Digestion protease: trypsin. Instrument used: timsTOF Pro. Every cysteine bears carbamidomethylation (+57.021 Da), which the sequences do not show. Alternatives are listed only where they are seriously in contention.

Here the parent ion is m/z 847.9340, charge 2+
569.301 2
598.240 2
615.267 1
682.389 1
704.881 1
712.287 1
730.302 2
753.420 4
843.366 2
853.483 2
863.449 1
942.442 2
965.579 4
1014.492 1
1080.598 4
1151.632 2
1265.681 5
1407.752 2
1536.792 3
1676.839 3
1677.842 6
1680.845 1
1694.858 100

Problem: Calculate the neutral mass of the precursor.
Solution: It is 1693.853 Da, since (m/z − 1.00728) × 2 gives that value.

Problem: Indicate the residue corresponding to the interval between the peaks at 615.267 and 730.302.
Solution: The difference is 115.035, which corresponds to aspartate (D), residue mass 115.027.

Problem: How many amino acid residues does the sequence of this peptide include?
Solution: 17 residues in total.

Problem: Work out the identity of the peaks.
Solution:
569.301  y(5)
682.389  y(6)
753.420  y(7)
965.579  y(9)
1080.598  y(10)
1151.632  y(11)
1265.681  y(12)
1407.752  y(14)
1536.792  y(15)
615.267  b(7)
730.302  b(8)
843.366  b(9)
942.442  b(10)
598.240  b(7)-NH3
712.287  b(8)-H2O
1694.858  p

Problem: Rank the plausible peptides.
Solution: TGEAANADLVALHDGLK
Chance of being right: 99%

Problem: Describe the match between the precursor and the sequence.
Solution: -5.9 ppm, based on a calculated m/z of 847.9390.

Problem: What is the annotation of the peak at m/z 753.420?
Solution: Ion y(7) is the peak at m/z 753.420: the last 7 residues (ALHDGLK), charge 1+.

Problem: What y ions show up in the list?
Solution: y5, y6, y7, y9, y10, y11, y12, y14 and y15.